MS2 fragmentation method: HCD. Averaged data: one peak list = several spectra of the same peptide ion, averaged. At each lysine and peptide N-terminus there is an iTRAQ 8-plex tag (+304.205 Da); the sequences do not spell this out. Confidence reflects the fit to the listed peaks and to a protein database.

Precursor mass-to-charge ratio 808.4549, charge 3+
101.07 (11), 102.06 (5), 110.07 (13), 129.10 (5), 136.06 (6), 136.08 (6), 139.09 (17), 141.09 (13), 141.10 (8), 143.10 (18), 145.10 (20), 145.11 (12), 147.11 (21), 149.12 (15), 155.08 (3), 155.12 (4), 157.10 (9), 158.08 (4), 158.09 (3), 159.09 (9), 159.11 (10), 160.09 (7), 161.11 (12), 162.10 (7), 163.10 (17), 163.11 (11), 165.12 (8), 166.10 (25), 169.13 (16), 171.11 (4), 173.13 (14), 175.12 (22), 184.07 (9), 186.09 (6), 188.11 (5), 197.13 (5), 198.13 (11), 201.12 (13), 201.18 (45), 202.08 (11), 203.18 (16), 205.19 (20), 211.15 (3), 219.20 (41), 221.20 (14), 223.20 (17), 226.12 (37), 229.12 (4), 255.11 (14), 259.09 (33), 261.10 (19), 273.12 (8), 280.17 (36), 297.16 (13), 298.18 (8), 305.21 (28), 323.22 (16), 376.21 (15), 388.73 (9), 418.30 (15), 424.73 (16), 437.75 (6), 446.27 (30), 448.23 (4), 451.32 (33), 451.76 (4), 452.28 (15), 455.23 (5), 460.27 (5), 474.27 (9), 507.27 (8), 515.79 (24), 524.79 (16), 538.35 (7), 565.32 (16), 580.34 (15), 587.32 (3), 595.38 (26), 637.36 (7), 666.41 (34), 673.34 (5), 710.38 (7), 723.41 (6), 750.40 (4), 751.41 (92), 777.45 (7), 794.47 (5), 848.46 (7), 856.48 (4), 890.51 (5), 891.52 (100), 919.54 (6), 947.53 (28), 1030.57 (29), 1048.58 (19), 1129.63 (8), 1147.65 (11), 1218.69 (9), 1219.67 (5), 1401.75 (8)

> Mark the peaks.
451.32 y1, 538.35 y2, 595.38 y3, 666.41 y4, 794.47 y5, 891.52 y6, 446.27 y6^2, 580.34 b2, 637.36 b3, 751.41 b4, 848.46 b5, 947.53 b6, 1048.58 b7, 1147.65 b8, 1218.69 b9, 777.45 y5-NH3, 388.73 y5-H2O^2, 437.75 y6-NH3^2, 1030.57 b7-H2O, 1129.63 b8-H2O, 1401.75 b11-H2O, 723.41 a4, 919.54 a6, 255.11 ANS-H2O internal, 273.12 ANS internal, 280.17 PVT-H2O internal, 297.16 PQA internal, 298.18 PVT internal, 101.07 immonium Q, 305.21 tag ion, 1219.67 b9 iso1

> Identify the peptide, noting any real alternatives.
FQGNPVTVANSIPQAGSK (confident, 99%)

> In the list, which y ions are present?
y1, y2, y3, y4, y5 and y6.

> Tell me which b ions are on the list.
b2, b3, b4, b5, b6, b7, b8 and b9.